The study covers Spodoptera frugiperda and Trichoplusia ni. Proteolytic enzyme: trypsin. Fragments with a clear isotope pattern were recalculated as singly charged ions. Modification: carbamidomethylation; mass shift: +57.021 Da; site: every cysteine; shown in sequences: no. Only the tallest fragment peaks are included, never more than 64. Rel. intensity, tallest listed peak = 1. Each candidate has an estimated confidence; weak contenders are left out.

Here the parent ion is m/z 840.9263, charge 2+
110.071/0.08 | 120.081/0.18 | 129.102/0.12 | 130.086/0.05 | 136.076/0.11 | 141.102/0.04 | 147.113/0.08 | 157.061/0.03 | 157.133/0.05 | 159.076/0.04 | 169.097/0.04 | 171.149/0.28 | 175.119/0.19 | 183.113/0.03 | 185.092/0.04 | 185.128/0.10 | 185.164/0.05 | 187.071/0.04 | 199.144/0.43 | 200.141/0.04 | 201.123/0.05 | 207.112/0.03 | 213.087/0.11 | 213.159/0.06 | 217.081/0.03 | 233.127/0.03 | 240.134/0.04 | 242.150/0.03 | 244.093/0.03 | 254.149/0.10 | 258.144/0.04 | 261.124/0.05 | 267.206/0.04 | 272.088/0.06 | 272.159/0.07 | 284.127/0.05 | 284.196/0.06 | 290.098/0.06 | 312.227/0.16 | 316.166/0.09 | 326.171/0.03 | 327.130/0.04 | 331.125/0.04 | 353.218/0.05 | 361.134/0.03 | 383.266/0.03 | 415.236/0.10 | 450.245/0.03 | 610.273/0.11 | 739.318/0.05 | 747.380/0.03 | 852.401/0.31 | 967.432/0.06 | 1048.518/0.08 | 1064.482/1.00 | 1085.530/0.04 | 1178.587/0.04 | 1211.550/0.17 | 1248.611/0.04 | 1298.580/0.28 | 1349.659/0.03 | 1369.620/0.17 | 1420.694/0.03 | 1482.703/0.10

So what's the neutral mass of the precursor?
It is 1679.838 Da, since (m/z − 1.00728) × 2 gives that value.

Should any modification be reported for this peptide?
No, none.

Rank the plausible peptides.
VVLASFPDLECGFAR [near certain]

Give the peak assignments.
imm. F = 120.08; internal LA-CO = 157.13; internal AS = 159.08; a2 = 171.15; y1 = 175.12; internal PD-CO = 185.09; internal LA = 185.13; internal VL-CO = 185.16; b2 = 199.14; internal PD = 213.09; internal VL = 213.16; internal LAS-H2O = 254.15; internal LAS = 272.16; internal VLA = 284.20; b3 = 312.23; internal PDL = 326.17; b4 = 383.27; y4 = 450.25; y5 = 610.27; y6 = 739.32; y7 = 852.40; y8 = 967.43; y9 = 1064.48; y10 = 1211.55; y11 = 1298.58; y12 = 1369.62; y13 = 1482.70

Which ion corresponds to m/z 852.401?
Peak at m/z 852.401, assigned y7: the last 7 residues (LECGFAR), charge 1+.

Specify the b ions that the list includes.
b2, b3 and b4.

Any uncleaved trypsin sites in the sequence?
No missed sites.

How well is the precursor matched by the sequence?
Using the theoretical m/z of 840.9243, one obtains an error of +2.3 ppm.